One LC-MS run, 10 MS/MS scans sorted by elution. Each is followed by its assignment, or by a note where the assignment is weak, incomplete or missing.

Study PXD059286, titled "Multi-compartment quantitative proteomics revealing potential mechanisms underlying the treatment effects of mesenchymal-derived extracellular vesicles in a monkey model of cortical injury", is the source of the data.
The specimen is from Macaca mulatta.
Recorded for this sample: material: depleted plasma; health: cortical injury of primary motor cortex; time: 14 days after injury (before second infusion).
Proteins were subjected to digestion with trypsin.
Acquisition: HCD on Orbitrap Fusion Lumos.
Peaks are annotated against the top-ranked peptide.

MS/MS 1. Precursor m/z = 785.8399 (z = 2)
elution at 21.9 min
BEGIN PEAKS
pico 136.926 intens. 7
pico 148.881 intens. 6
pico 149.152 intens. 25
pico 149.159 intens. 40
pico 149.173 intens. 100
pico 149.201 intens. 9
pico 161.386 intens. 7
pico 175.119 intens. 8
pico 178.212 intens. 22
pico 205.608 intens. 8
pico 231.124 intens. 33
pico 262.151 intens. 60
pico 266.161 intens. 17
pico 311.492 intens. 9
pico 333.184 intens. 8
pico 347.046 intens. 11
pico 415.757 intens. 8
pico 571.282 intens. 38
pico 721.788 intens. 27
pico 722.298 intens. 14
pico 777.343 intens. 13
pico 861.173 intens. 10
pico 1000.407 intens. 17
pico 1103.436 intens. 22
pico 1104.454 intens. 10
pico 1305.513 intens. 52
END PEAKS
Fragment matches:
175.119: y(1)
262.151: y(2)
266.161: b(2)
571.282: y(5)
721.788: y(11)(2+)
1000.407: b(7)
1103.436: y(9)
1305.513: y(10)
Top candidate: KHW[Oxidation]NEC[Carbamidomethyl]EPPDSR (fairly confident)
Calculated mass: 1569.6630 Da

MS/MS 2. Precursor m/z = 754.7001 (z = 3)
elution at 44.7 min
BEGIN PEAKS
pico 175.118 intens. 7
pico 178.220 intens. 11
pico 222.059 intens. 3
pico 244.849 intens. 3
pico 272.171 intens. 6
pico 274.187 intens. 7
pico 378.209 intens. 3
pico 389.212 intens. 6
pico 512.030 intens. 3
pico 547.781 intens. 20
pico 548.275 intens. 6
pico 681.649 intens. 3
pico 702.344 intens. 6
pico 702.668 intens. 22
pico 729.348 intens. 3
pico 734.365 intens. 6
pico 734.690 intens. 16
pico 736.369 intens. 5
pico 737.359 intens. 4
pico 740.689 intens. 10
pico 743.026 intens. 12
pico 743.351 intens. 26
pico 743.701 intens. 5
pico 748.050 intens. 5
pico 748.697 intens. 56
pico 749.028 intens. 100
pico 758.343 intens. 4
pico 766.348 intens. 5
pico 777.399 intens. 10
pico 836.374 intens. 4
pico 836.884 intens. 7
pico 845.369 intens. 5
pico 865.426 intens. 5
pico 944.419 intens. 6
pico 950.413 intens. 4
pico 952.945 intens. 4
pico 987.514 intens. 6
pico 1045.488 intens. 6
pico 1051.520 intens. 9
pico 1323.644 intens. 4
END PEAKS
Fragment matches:
175.118: y(1)
272.171: y(2)
389.212: y(6)(2+)
547.781: b(9)(2+)
743.351: b(12)(2+)
748.697: prec-H2O(3+)
749.028: prec-NH3(3+)
777.399: y(6)
836.374: b(14)(2+)
836.884: b(14)(2+) M+1
Top candidate: AIRC[Carbamidomethyl]PRPQDFEN[Deamidated]GEYRPR (doubtful)

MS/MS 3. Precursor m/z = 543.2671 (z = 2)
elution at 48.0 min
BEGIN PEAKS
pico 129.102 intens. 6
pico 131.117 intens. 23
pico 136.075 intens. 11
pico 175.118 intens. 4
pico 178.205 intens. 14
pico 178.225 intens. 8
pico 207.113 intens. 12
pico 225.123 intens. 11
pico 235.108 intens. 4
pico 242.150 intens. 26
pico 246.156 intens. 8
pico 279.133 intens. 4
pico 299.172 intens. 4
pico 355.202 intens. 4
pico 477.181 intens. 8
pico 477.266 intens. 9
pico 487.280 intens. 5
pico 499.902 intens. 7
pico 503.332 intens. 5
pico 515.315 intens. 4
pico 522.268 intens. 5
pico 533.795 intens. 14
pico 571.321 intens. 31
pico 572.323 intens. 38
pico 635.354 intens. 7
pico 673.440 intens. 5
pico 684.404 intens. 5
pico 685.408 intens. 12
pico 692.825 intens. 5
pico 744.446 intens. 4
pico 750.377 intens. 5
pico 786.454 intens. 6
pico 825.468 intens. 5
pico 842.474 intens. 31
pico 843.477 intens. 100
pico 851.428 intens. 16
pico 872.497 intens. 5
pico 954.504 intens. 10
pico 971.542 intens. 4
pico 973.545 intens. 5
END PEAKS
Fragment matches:
136.075: imm Y
207.113: a(2)
235.108: b(2)
279.133: y(2)
522.268: y(4)
635.354: y(5)
750.377: y(6)
851.428: y(7)
Top candidate: AYTDLSRPY (fairly confident)
Calculated mass: 1084.5189 Da
Termini: one end was not made by the enzyme

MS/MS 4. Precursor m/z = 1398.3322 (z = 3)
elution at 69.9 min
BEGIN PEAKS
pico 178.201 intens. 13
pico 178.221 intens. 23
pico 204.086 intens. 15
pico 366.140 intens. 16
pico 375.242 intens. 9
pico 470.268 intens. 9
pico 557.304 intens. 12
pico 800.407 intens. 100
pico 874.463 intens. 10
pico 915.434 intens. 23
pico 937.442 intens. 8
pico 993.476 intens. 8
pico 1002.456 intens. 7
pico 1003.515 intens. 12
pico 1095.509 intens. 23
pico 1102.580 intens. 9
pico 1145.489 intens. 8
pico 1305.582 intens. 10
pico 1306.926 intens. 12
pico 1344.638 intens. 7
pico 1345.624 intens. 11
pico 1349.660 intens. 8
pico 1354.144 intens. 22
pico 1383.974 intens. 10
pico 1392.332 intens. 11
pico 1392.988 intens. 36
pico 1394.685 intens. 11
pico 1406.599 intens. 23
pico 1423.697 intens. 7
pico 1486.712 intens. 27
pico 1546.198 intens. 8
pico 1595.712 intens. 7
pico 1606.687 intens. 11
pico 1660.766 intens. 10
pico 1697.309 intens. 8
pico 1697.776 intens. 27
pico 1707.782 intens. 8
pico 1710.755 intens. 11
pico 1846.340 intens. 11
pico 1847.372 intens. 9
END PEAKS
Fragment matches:
375.242: b(3)
470.268: y(4)
557.304: y(5)
800.407: y(7)
874.463: b(8)
915.434: y(8)
937.442: b(17)-NH3(2+)
993.476: b(18)-H2O(2+)
1003.515: b(9)
1095.509: y(19)(2+)
1102.580: b(10)
1344.638: b(24)(2+)
1345.624: y(24)-NH3(2+)
1349.660: b(12)
1354.144: y(24)(2+)
1392.332: prec-H2O(3+)
1406.599: y(12)
1486.712: b(13)
1546.198: y(27)(2+)
1595.712: y(28)(2+)
1606.687: y(14)
1697.309: b(30)(2+)
1707.782: y(15)
Top candidate: KFVQGNTVEVSC[Carbamidomethyl]HPGYSLPKEQTTVTC[Carbamidomethyl]TEN[Deamidated]GWSPTPR (fairly confident)
Calculated mass: 4191.9630 Da

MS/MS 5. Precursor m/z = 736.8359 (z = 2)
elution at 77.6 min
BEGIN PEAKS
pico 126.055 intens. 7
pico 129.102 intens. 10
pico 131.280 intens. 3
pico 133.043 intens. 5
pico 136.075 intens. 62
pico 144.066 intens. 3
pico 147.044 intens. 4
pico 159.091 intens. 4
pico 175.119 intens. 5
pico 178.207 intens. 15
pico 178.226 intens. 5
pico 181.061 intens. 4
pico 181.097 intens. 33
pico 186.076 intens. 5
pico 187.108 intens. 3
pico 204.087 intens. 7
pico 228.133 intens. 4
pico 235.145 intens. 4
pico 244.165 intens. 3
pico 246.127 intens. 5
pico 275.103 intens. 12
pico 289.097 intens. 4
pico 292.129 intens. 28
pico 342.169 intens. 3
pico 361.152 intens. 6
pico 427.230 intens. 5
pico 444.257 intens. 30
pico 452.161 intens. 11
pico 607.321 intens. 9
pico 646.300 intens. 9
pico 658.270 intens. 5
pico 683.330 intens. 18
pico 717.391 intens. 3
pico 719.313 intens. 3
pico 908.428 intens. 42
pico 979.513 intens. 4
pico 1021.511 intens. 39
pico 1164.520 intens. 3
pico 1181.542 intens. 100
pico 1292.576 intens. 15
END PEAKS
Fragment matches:
133.043: imm C(cam)
136.075: imm Y
175.119: y(1)
275.103: b(2)-NH3
289.097: internal QC[Carbamidomethyl]
292.129: b(2)
427.230: y(4)-NH3
444.257: y(4)
452.161: b(3)
607.321: y(5)
646.300: y(11)-H2O(2+)
908.428: y(8)
1021.511: y(9)
1164.520: y(10)-NH3
1181.542: y(10)
1292.576: y(11)-NH3
Top candidate: YQC[Carbamidomethyl]IN[Ammonia-loss]GFYPATR (leaning)

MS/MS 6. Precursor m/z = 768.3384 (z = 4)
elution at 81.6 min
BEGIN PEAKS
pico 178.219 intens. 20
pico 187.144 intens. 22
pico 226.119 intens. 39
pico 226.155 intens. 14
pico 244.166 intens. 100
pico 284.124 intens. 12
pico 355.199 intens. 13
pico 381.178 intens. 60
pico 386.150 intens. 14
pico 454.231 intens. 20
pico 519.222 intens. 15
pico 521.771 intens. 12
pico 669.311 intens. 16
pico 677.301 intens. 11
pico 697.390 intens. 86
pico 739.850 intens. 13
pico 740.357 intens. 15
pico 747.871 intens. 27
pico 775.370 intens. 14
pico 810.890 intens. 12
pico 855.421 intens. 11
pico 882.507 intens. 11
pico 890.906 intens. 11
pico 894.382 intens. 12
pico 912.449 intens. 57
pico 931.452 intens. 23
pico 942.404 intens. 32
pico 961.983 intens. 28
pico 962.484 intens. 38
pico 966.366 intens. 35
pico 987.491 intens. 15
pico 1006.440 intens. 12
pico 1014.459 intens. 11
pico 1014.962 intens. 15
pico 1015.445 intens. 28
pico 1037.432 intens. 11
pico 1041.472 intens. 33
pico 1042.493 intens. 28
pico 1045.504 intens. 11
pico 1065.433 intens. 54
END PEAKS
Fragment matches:
226.155: y(2)-H2O
244.166: y(2)
355.199: y(3)-H2O
386.150: internal PQC[Carbamidomethyl]
454.231: internal PQVE
521.771: y(9)(2+)
669.311: y(18)(3+)
697.390: y(6)
739.850: y(13)(2+)
740.357: y(13)(2+) M+1
775.370: y(14)(2+)
810.890: y(15)(2+)
882.507: y(8)
890.906: y(16)(2+)
966.366: b(7)
1037.432: a(8)
1065.433: b(8)
Top candidate: KLFDYC[Carbamidomethyl]DVPQC[Carbamidomethyl]AASSFDC[Carbamidomethyl]GKPQVEPK and an aluminium ion in place of three protons (+23.958 Da), position not fixed by the fragments (tentative)

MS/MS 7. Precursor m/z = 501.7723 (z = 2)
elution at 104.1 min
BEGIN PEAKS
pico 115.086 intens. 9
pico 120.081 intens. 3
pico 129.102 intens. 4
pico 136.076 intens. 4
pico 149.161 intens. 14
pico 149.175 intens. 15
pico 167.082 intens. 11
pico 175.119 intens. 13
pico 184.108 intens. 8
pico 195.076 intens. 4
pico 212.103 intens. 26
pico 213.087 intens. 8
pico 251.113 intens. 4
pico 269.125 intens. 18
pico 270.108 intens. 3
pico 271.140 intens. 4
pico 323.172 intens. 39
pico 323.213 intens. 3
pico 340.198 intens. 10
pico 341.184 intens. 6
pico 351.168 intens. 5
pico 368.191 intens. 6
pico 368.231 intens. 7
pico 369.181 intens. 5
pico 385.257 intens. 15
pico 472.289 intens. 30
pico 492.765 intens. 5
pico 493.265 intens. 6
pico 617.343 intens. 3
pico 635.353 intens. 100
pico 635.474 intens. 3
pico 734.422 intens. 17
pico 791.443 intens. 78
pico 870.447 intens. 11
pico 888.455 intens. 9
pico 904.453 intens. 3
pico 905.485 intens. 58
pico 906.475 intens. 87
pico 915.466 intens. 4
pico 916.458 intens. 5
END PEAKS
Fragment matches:
136.076: imm Y
175.119: y(1)
184.108: a(2)
195.076: b(2)-NH3
212.103: b(2)
251.113: b(3)-H2O
269.125: b(3)
271.140: internal NGV
340.198: a(4)
351.168: b(4)-NH3
368.191: b(4)
368.231: y(3)-NH3
385.257: y(3)
472.289: y(4)
492.765: prec-H2O(2+)
493.265: prec-NH3(2+)
617.343: y(5)-H2O
635.353: y(5)
734.422: y(6)
791.443: y(7)
888.455: y(8)-NH3
905.485: y(8)
Top candidate: PNGVYSPLR (confident)
Calculated mass: 1001.5294 Da
Termini: one end was not made by the enzyme

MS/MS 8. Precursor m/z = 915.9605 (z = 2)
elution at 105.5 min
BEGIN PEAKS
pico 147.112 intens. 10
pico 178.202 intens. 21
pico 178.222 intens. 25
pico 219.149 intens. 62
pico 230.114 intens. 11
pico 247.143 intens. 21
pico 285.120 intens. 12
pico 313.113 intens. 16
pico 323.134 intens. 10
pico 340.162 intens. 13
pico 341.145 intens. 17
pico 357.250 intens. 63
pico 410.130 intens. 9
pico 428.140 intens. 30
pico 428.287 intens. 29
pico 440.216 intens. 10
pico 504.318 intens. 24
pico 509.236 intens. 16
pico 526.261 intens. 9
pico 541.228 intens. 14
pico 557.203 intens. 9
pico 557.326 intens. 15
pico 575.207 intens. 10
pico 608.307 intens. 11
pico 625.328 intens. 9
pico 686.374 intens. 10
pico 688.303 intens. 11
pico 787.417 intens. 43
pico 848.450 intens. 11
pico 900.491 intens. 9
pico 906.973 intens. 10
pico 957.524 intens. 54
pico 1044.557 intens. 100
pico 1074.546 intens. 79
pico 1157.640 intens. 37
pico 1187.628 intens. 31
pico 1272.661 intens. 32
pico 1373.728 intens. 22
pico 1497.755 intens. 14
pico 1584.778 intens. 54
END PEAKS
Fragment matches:
147.112: y(1)
219.149: a(2)
247.143: b(2)
313.113: internal SN[Ammonia-loss]GA
357.250: y(3)
428.287: y(4)
557.326: y(5)
686.374: y(6)
787.417: y(7)
900.491: y(8)
957.524: y(9)
1044.557: y(10)
1157.640: y(11)
1272.661: y(12)
1497.755: y(15)
1584.778: y(16)
Top candidate: VFSN[Ammonia-loss]GADLSGITEEAPLK (leaning)

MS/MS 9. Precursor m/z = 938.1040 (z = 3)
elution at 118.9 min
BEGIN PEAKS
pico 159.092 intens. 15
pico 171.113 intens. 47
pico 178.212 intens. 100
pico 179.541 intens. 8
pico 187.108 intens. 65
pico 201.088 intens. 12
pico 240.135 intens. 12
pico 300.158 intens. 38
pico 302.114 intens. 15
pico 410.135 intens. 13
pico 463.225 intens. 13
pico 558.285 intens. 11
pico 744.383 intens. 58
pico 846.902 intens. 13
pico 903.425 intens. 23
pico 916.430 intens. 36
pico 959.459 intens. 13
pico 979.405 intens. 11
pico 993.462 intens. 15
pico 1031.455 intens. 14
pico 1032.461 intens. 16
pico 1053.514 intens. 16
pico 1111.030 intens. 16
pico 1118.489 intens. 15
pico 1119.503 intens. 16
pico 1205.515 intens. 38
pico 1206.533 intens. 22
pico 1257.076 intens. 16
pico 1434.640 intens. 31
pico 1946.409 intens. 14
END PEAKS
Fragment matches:
159.092: imm W
171.113: b(2)
187.108: y(2)
201.088: internal AE
240.135: y(3)-H2O
300.158: b(3)
302.114: internal DW
410.135: internal YMD
463.225: b(4)
744.383: y(7)
916.430: y(9)
959.459: y(18)(2+)
1031.455: y(10)
1032.461: y(10) M+1
1118.489: y(11)
1205.515: y(12)
1257.076: y(22)(2+)
1434.640: y(14)
Top candidate: VAEYMDWILEKTQSSDGN[Deamidated]ARMQAPA (fairly confident)
Calculated mass: 2811.2844 Da

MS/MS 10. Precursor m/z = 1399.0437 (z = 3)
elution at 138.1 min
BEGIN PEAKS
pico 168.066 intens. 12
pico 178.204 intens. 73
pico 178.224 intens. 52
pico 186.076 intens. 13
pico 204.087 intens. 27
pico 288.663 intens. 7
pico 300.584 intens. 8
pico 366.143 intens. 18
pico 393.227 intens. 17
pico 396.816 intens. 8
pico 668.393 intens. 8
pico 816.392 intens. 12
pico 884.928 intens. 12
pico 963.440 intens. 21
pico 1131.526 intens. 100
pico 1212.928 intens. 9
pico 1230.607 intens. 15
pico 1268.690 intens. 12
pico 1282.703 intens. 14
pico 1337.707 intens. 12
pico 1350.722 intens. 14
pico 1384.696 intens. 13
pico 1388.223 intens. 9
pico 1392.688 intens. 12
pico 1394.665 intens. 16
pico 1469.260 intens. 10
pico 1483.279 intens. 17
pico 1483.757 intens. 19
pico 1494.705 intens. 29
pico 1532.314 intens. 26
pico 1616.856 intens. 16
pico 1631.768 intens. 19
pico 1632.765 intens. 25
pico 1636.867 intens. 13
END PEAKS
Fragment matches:
393.227: y(3)
816.392: y(14)(2+)
884.928: y(15)(2+)
963.440: y(8)
1131.526: y(10)
1230.607: y(11)
1350.722: b(24)(2+)
1494.705: y(13)
1532.314: b(27)(2+)
1631.768: y(14)
1632.765: y(14) M+1
1636.867: b(15)
Top candidate: WGAAPYQGRPTPLQLPLGFLYVHHTYVPAPPC[Carbamidomethyl]TDFAR at M+1 (tentative)